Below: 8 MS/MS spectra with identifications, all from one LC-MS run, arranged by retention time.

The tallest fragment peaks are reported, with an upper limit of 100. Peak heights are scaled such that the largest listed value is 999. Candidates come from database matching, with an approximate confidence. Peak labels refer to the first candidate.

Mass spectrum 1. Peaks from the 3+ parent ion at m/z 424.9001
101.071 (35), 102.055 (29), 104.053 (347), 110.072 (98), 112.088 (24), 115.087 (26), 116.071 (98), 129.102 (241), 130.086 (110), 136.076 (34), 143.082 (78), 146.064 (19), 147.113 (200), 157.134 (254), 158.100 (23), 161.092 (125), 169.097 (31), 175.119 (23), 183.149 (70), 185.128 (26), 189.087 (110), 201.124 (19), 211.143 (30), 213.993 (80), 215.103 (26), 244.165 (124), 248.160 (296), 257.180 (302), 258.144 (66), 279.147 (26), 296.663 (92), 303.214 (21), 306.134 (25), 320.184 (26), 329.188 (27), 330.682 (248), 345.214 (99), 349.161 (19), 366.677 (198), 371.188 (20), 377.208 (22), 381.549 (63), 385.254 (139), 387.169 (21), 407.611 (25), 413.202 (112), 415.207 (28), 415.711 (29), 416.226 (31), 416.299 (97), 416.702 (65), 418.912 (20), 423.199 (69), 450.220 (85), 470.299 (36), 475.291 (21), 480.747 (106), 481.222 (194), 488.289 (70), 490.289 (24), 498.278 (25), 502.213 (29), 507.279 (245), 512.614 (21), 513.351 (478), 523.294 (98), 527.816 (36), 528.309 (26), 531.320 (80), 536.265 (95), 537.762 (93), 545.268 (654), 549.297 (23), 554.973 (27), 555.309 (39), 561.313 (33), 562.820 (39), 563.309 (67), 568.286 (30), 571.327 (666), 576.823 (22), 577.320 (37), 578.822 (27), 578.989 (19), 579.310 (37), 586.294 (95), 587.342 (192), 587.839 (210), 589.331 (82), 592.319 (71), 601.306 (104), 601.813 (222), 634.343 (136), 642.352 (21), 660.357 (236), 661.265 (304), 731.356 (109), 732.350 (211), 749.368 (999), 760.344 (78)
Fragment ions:
mz,ion
147.113,y1 +K
303.214,y2 +R
416.299,y3 +L
513.351,y4 +P
257.180,y4++
470.299,y9++
527.816,y10++ +D
571.327,y11++ +S
760.344,b8
129.102,y1-H2O
130.086,y1-NH3
732.350,a8
104.053,imm. M
112.088,imm. R-NH3
Top hit: MSDRGGGVPLRK
Est. probability: 99%
Mods: none
Neutral mass: 1271.678 Da

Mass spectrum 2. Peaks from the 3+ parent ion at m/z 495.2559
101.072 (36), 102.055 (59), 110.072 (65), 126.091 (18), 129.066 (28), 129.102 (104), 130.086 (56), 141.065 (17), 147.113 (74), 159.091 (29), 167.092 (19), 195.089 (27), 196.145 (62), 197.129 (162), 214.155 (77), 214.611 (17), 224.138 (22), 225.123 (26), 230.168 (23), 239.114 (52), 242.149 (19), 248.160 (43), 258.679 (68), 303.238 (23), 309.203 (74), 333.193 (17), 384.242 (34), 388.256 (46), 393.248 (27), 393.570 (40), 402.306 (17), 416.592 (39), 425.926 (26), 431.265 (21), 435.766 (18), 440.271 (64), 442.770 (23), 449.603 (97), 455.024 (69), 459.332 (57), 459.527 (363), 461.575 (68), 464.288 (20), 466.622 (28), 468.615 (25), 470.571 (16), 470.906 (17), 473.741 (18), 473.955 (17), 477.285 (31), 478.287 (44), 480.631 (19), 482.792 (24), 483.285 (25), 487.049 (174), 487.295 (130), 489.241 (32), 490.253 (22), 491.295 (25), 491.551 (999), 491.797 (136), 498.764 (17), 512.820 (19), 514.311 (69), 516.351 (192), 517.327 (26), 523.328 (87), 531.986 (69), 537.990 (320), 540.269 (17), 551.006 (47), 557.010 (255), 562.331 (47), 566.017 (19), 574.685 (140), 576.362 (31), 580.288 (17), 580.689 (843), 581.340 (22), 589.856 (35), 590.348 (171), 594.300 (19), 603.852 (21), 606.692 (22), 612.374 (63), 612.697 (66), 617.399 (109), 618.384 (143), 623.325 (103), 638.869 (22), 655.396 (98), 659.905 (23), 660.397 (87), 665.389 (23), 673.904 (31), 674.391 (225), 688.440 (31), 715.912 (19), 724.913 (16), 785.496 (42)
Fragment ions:
mz,ion
147.113,y1 +K
248.160,y2 +T
623.325,y11++
461.575,y12+++ +H
239.114,b2 +TH
490.253,b9++
129.102,y1-H2O
130.086,y1-NH3
660.397,b6-H2O
101.072,imm. Q
102.055,imm. E
110.072,imm. H
Top hit: THIRLGDDAQETK
Est. probability: 90%
Mods: none
Species: Mus musculus
Neutral mass: 1482.746 Da

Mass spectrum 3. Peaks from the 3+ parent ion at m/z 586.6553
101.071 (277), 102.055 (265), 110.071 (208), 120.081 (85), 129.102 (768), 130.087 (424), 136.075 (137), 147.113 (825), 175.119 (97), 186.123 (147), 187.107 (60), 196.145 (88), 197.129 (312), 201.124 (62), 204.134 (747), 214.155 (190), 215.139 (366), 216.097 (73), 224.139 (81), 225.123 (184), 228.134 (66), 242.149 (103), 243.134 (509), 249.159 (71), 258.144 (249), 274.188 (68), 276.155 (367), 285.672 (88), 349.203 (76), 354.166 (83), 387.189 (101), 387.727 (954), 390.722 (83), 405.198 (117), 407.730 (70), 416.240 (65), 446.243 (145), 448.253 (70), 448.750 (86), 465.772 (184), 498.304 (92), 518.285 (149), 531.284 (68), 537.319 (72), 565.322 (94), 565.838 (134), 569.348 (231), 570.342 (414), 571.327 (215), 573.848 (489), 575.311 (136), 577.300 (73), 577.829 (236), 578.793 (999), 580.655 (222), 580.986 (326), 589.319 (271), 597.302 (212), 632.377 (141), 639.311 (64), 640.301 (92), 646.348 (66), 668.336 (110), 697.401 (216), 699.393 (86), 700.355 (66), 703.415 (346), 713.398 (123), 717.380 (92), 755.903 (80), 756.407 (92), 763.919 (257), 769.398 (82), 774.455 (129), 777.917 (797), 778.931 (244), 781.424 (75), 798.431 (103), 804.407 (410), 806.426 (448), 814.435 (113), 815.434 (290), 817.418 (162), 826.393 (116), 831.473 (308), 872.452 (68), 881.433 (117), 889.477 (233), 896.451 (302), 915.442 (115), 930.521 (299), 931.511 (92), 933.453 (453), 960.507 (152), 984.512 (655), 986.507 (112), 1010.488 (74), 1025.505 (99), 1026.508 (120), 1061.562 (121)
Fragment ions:
mz,ion
147.113,y1 +K
204.134,y2 +G
703.415,y6
774.455,y7 +A
387.727,y7++
889.477,y8 +D
960.507,y9 +A
1061.562,y10 +T
531.284,y10++
498.304,b4
569.348,b5 +A
697.401,b6 +Q
349.203,b6++
984.512,b9 +TAD
713.398,b13++
777.917,b14++ +E
806.426,b15++ +G
129.102,y1-H2O
130.087,y1-NH3
186.123,y2-H2O
187.107,y2-NH3
872.452,y8-NH3
781.424,b7-NH3
390.722,b7-H2O++
769.398,b14-NH3++
580.655,precursor-H2O+++
580.986,precursor-NH3+++
101.071,imm. Q
102.055,imm. E
Top hit: IREVAQTADARLTEGK
Est. probability: 99%
Mods: none
Species: Mus musculus
Neutral mass: 1756.944 Da

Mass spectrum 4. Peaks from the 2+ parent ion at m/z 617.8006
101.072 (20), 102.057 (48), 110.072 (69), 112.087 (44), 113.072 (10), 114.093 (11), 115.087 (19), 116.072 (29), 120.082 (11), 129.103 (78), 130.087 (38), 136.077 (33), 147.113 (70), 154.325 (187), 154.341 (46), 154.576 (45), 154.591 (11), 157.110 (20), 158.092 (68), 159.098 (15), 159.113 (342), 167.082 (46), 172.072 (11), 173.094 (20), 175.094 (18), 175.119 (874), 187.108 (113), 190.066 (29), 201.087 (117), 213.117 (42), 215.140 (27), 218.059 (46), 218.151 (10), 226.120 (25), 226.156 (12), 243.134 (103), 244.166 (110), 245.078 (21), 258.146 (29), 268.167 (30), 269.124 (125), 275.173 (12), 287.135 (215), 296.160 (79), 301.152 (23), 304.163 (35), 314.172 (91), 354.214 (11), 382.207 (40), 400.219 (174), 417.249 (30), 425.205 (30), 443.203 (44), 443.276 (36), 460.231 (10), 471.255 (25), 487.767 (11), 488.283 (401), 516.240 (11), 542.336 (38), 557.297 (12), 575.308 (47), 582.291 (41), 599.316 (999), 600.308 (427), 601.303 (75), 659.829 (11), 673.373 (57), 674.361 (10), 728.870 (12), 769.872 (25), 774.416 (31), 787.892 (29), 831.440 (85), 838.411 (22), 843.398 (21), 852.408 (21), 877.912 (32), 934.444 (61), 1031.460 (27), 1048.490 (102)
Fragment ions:
mz,ion
147.113,y1 +K
244.166,y2 +P
542.336,y5 +VAQ
673.373,y6 +M
774.416,y7 +T
831.440,y8 +G
934.444,y9 +C
1048.490,y10 +N
187.108,b2 +SV
301.152,b3 +N
129.103,y1-H2O
130.087,y1-NH3
226.156,y2-H2O
354.214,y3-H2O
1031.460,y10-NH3
516.240,y10-NH3++
159.113,a2
101.072,imm. Q
Top hit: SVNCGTMVAQPK
Est. probability: 99%
Mods: none
Species: Mus musculus
Neutral mass: 1233.587 Da

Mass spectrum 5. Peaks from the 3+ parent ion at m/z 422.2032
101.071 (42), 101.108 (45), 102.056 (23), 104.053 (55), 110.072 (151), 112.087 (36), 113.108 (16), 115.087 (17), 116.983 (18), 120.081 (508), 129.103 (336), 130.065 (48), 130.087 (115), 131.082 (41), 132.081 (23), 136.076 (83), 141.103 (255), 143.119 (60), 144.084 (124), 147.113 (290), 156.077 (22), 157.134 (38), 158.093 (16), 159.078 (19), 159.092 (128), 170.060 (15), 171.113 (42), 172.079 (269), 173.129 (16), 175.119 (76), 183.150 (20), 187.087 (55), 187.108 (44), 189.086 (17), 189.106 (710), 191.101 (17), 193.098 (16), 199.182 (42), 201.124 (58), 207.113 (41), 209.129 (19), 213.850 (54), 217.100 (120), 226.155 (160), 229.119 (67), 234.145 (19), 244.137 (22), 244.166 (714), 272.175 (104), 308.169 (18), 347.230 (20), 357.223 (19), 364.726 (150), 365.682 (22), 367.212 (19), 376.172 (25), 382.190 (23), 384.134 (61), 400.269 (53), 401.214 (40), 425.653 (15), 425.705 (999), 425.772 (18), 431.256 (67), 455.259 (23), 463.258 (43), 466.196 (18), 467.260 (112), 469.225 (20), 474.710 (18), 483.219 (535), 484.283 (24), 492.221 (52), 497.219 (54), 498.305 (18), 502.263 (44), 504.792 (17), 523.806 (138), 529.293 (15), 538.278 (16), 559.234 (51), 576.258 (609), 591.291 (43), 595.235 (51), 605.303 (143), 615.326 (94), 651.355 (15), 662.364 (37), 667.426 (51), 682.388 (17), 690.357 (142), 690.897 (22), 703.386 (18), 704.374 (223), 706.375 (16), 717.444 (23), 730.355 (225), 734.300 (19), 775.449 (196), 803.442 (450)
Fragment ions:
mz,ion
175.119,y1 +R
466.196,y4 +GMC
595.235,y5 +E
376.172,y6++ +R
425.705,y7++ +V
483.219,y8++ +D
576.258,y9++ +W
158.093,y1-NH3
474.710,y8-NH3++
272.175,a2
102.056,imm. E
104.053,imm. M
112.087,imm. R-NH3
159.092,imm. W
Top hit: LWDVREGMCR
Est. probability: 99%
Mods: none
Species: Mus musculus
Neutral mass: 1263.588 Da

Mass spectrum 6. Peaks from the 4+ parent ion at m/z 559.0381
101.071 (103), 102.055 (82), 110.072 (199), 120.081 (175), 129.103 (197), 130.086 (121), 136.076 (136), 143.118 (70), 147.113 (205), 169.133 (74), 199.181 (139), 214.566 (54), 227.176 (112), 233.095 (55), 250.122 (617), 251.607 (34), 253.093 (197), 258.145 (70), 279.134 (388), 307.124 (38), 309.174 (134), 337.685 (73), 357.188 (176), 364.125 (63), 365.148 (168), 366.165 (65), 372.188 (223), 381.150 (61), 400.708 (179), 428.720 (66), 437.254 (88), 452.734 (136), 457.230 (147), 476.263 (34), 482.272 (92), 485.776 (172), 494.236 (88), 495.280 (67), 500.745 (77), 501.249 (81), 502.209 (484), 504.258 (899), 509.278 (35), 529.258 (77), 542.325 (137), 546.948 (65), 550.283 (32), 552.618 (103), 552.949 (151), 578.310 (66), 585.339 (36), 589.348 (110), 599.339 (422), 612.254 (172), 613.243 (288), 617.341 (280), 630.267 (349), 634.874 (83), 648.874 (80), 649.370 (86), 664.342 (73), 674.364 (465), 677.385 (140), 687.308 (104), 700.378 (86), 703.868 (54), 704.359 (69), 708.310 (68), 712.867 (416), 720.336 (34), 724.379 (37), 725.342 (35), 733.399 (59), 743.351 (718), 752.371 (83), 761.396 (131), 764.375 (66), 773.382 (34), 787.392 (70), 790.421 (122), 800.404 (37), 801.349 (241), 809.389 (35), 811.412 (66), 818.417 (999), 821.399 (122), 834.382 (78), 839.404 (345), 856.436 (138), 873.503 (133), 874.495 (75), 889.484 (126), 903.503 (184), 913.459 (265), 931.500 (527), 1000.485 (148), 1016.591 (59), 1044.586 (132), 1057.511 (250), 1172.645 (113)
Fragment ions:
mz,ion
147.113,y1 +K
720.336,y6
834.382,y7 +N
485.776,b8++
542.325,b9++ +L
599.339,b10++ +N
648.874,b11++ +V
700.378,b12++ +C
129.103,y1-H2O
130.086,y1-NH3
258.145,y2-H2O
856.436,b15-H2O++
101.071,imm. Q
102.055,imm. E
649.370,b11++ 13C
Top hit: SDRLRTIQLNVCNSEEVEK
Est. probability: 90%
Mods: none
Species: Mus musculus
Neutral mass: 2232.123 Da

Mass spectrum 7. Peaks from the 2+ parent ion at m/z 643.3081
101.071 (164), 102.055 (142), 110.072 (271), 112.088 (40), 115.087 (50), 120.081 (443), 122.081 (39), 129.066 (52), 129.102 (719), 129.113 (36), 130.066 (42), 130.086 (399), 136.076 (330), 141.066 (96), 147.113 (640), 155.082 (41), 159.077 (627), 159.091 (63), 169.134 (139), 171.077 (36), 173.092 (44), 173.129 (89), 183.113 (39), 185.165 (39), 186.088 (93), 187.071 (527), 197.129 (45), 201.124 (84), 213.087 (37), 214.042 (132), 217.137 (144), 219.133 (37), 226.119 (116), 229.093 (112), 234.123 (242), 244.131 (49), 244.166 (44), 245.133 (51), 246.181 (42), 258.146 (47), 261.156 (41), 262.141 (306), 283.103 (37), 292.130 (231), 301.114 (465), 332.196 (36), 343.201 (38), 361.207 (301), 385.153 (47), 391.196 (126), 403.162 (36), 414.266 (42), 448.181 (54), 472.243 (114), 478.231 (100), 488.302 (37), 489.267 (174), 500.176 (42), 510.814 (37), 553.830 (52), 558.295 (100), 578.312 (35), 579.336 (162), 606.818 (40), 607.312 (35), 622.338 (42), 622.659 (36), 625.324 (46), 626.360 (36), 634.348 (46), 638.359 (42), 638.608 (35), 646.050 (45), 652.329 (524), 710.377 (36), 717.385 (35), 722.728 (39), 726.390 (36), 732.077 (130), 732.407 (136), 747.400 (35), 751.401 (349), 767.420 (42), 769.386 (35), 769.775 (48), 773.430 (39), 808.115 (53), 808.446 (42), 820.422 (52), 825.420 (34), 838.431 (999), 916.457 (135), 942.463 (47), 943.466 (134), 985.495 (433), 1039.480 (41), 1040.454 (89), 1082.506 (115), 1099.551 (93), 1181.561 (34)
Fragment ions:
mz,ion
147.113,y1 +K
262.141,y2 +D
361.207,y3 +V
489.267,y4 +Q
652.329,y5 +Y
751.401,y6 +V
838.431,y7 +S
985.495,y8 +F
1099.551,y9 +N
187.071,b2 +DA
301.114,b3 +N
448.181,b4 +F
129.102,y1-H2O
130.086,y1-NH3
244.131,y2-H2O
343.201,y3-H2O
472.243,y4-NH3
820.422,y7-H2O
1082.506,y9-NH3
283.103,b3-H2O
159.077,a2
186.088,int AN
292.130,int YQ
391.196,int VYQ
478.231,int SVYQ
101.071,imm. Q
120.081,imm. F
136.076,imm. Y
Top hit: DANFSVYQVDK
Est. probability: 99%
Mods: none
Species: Mus musculus
Neutral mass: 1284.602 Da

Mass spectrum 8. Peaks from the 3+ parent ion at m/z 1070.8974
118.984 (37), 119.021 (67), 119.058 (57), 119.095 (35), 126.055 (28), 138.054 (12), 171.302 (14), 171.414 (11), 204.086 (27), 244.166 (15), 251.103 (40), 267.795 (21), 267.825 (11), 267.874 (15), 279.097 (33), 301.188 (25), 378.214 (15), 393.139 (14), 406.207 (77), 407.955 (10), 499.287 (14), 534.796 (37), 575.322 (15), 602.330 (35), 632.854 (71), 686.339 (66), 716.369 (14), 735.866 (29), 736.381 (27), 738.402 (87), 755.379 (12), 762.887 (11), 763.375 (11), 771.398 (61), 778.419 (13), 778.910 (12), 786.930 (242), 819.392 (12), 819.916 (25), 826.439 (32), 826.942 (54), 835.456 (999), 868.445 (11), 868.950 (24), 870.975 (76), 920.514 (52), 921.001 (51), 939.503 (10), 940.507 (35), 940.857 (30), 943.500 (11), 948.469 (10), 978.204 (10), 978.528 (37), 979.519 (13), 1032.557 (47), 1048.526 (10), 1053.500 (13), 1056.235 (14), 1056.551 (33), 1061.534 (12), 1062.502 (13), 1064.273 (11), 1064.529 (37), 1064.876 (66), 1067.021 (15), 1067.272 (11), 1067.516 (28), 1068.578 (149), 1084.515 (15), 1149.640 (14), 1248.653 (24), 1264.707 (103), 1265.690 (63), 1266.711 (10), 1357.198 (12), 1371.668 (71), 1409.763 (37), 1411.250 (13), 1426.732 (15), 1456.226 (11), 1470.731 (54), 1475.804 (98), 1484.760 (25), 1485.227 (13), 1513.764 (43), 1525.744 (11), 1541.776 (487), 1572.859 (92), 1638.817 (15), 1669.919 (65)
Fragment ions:
mz,ion
244.166,y2 +PK
301.188,y3 +G
499.287,y5 +PT
1068.578,y10
534.796,y10++
1264.707,y12 +PV
632.854,y12++
1475.804,y14 +PN
738.402,y14++
1572.859,y15 +P
786.930,y15++
1669.919,y16 +P
835.456,y16++
870.975,y17++ +A
920.514,y18++ +V
1409.763,y27++
978.204,y28+++ +N
1032.557,y29+++ +Y
279.097,b2 +DY
393.139,b3 +N
716.369,b6 +PLL
943.500,b8 +AR
1371.668,b12
686.339,b12++
1470.731,b13 +V
735.866,b13++
1541.776,b14 +A
771.398,b14++
1638.817,b15 +P
819.916,b15++
868.445,b16++ +P
826.439,y8-NH3
1149.640,y11-H2O
575.322,y11-H2O++
778.419,y15-NH3++
826.942,y16-NH3++
762.887,b14-NH3++
251.103,a2
1064.876,precursor-H2O+++
406.207,int PPPN
602.330,int PPPNPV
Top hit: DYNPLLARQGQDVAPPPNPVPQRTSPTGPK
Est. probability: 90%
Mods: none
Species: Mus musculus
Neutral mass: 3209.670 Da

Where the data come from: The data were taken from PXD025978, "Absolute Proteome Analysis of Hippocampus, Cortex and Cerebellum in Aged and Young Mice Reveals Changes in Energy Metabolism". The analysed material came from Mus musculus. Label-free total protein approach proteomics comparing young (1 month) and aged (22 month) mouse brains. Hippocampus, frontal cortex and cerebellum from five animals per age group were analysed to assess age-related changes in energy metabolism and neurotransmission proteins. The proteins underwent trypsin digestion. Fragment spectra were generated by HCD and measured on Q Exactive HF.